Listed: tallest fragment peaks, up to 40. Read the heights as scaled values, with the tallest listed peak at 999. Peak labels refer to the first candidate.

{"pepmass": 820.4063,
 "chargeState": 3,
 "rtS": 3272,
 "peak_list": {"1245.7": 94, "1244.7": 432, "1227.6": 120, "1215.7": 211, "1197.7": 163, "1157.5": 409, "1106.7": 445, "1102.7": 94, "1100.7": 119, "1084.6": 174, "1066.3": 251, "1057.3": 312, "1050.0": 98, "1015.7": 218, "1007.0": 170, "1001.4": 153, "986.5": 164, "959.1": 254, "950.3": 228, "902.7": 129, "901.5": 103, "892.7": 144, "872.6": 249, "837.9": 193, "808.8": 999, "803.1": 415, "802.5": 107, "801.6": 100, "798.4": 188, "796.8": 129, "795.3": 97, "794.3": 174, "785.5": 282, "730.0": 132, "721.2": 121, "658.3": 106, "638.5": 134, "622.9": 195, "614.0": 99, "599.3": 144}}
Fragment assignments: 638.5 y5, 785.5 y6, 872.6 y7, 986.5 y8, 1100.7 y9, 1157.5 y10, 1244.7 y11, 622.9 y11++, 730.0 y13++, 901.5 y17++, 959.1 y18++, 1015.7 y19++, 1066.3 y20++, 658.3 b7, 1001.4 b11, 1102.7 b12, 1215.7 b13, 837.9 b18++, 1050.0 b21++, 1106.7 b22++, 1227.6 y11-NH3, 1057.3 y20-H2O++, 798.4 b9-H2O, 1084.6 b12-H2O, 1197.7 b13-H2O, 902.7 b19-H2O++, 794.3 y14++ or b17++, 1245.7 y11 isotope
Best candidate: AGTVTLDGTGQTISGNNSFYNLTK
Confidence: 0.99
Lower-ranked matches: none found
Modified residues: none
Monoisotopic mass: 2458.1976 Da
Matched intensity: 67%
Cleavages seen: 15 of 23
Precursor neutral mass: 2458.197 Da
Residues the ladder does not order: A1-V4, G8-Q11, Y20-N21, T23-K24

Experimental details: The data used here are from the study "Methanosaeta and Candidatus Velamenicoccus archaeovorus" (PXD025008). Sample details: run type: fraction series; organism: Methanosaeta and Candidatus Velamenicoccus archaeovorus (enrichment culture); material: cells; medium: methanogenic medium with limonene as carbon source; extract: 10 000 S pellet (10kS cells); fraction: gel slice 02. The protease here was trypsin. Spectra from LTQ Orbitrap Velos, fragmentation method CID. Fragments were measured at unit resolution, so match them within 0.5 m/z.